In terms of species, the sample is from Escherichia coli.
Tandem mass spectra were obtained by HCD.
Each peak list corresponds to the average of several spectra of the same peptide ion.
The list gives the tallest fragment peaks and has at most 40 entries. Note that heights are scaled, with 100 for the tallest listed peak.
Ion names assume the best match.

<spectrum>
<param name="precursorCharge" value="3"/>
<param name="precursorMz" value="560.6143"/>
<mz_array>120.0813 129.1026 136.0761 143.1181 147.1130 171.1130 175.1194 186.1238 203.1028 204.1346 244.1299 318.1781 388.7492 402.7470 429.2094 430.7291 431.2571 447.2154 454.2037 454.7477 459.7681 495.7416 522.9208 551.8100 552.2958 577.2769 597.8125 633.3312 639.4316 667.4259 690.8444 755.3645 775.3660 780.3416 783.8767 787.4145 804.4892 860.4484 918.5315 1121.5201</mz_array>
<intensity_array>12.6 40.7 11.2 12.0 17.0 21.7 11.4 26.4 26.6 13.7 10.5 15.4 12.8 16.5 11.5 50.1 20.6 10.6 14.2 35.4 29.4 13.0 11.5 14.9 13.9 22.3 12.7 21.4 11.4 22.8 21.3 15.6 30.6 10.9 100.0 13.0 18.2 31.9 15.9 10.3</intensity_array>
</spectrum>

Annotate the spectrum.
783.88 -> y14++ | 129.10 -> y1-H2O+ | 775.37 -> y14-NH3++ | 186.12 -> y2-H2O+ | 577.28 -> y5+ | 171.11 -> b2+ | 633.33 -> y11++ | 690.84 -> y12++ | 147.11 -> y1+ | 755.36 -> y13++ | 318.18 -> y3+ | 204.13 -> y2+ | 787.41 -> y7+ | 495.74 -> b9++ | 597.81 -> y10++ | 143.12 -> a2+ | 522.92 -> y14+++ | 429.21 -> y4-NH3+ | 447.22 -> b8++

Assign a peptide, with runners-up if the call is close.
IGEDAHRNPLMQNGK [0.99]